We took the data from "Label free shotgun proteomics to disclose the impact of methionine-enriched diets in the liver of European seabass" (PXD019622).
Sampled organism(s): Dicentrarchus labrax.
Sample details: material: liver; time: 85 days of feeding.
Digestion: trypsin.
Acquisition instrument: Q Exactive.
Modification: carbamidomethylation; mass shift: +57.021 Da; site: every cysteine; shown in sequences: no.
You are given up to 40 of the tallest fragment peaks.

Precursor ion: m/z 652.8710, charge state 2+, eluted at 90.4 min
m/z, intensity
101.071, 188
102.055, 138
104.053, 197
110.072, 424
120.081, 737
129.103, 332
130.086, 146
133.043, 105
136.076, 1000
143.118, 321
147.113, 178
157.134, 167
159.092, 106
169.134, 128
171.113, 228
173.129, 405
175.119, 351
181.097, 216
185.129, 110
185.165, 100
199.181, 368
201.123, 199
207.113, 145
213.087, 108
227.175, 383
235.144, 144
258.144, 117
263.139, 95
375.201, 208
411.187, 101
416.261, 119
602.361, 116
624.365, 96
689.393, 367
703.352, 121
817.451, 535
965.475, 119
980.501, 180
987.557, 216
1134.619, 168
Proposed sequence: AVFGIQSSVAGLR
Confidence: 99%
Mods: none | Chemical formula: C58H97N17O17 | Calculated monoisotopic mass: 1303.7248 Da | Mass error: +2.0 ppm | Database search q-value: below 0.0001 | Protein: CLN8 transmembrane ER and ERGIC protein (cln8, A0A8P4KGI7) | Position in protein: 70-82 | Taxon: Dicentrarchus labrax | Observed mass: 1303.727 Da | Residues the ladder does not order: A1-V2, S8-V9, A10-L12
Peak annotations: 120.08 [imm F] | 817.45 [y8] | 689.39 [y7] | 175.12 [y1] | 143.12 [a2] | 171.11 [b2] | 987.56 [y10] | 375.20 [b4] | 101.07 [imm Q] | 1134.62 [y11] | 416.26 [y4] | 258.14 [int. SVA] | 602.36 [y6]